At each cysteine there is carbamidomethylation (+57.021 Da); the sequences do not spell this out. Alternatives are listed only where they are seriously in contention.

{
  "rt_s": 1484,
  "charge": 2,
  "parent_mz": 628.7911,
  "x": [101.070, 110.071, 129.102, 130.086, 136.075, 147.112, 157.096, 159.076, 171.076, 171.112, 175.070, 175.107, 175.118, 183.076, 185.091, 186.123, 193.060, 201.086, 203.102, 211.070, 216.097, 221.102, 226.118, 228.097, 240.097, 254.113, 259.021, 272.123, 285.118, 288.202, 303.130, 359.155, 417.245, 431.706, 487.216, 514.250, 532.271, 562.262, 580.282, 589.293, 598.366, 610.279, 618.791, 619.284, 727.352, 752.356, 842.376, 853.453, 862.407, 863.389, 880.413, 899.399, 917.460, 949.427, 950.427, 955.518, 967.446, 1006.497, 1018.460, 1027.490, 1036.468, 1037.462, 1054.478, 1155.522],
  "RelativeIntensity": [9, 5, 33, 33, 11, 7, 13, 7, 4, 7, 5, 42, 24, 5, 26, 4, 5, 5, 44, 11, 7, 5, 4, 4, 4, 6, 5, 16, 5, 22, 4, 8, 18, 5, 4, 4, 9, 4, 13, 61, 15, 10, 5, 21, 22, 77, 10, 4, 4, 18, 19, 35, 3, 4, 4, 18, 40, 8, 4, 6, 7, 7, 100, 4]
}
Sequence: TTSSQYGDELR
Probability: 99%
Modified residues: none | Calculated monoisotopic mass: 1255.5681 Da | Precursor neutral mass: 1255.568 Da | Residues the ladder does not order: none
Assigned peaks:
- 101.070: immonium Q
- 136.075: immonium Y
- 175.070: internal SS
- 175.107: a2
- 175.118: y1
- 185.091: b2-H2O
- 203.102: b2
- 216.097: internal SQ
- 272.123: b3-H2O
- 285.118: internal SSQ-H2O
- 288.202: y2
- 303.130: internal SSQ
- 359.155: b4-H2O
- 417.245: y3
- 431.706: y7-H2O++
- 487.216: b5-H2O
- 532.271: y4
- 589.293: y5
- 752.356: y6
- 862.407: y7-H2O
- 863.389: y7-NH3
- 880.413: y7
- 949.427: y8-H2O
- 950.427: y8-NH3
- 967.446: y8
- 1036.468: y9-H2O
- 1054.478: y9
- 1155.522: y10

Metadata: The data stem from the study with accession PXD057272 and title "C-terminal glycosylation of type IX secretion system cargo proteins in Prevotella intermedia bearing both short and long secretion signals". The sample under study is from Prevotella intermedia ATCC 25611 = DSM 20706. Conditions of this sample: strain: ATCC 25611; medium: brain-heart infusion and tryptic soy broth with hemin, vitamin K and cysteine; time: 24 h growth. The proteins underwent trypsin digestion. Instrument for these spectra: Orbitrap Fusion Lumos.